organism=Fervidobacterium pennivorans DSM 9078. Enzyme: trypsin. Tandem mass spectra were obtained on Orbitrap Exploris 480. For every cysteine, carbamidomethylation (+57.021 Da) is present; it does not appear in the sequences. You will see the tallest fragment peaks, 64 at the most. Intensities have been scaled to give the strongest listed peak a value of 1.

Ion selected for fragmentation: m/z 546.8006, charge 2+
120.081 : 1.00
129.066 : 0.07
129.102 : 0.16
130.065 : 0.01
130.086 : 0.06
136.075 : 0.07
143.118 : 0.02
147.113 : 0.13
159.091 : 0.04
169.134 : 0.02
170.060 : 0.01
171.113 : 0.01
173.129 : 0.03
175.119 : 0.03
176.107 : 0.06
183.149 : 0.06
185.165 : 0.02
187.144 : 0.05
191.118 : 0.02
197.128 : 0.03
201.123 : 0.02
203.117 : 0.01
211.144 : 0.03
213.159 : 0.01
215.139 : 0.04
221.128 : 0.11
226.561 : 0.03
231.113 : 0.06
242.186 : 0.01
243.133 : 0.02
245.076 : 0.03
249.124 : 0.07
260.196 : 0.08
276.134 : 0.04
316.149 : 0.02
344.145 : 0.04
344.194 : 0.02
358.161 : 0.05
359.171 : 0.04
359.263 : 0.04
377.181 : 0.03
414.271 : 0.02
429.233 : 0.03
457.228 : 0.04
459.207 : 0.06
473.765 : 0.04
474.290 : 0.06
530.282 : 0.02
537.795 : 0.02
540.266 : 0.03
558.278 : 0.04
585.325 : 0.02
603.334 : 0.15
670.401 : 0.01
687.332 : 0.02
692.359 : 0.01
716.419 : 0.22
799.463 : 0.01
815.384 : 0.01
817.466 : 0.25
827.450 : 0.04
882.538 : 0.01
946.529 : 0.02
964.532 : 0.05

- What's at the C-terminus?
  K = lysine.

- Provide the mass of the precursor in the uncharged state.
  1091.587 Da, calculated as (m/z − 1.00728) × 2.

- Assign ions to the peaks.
  147.113 = y1, 260.196 = y2, 359.263 = y3, 474.290 = y4, 603.334 = y5, 716.419 = y6, 817.466 = y7, 964.532 = y8, 129.066 = b2, 276.134 = b3, 377.181 = b4, 129.102 = y1-H2O, 130.086 = y1-NH3, 242.186 = y2-H2O, 585.325 = y5-H2O, 946.529 = y8-H2O, 473.765 = y8-H2O^2, 359.171 = b4-H2O, 815.384 = b8-H2O, 537.795 = precursor-H2O^2, 185.165 = int VI-CO, 187.144 = int TI-CO, 197.128 = int TI-H2O, 213.159 = int VI, 215.139 = int TI, 221.128 = int FT-CO, 231.113 = int FT-H2O, 243.133 = int IE, 245.076 = int ED, 249.124 = int FT, 344.145 = int EDV, 358.161 = int IED, 457.228 = int IEDV, 459.207 = int TIED, 120.081 = imm F

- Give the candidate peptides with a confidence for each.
  GAFTIEDVIK [99%]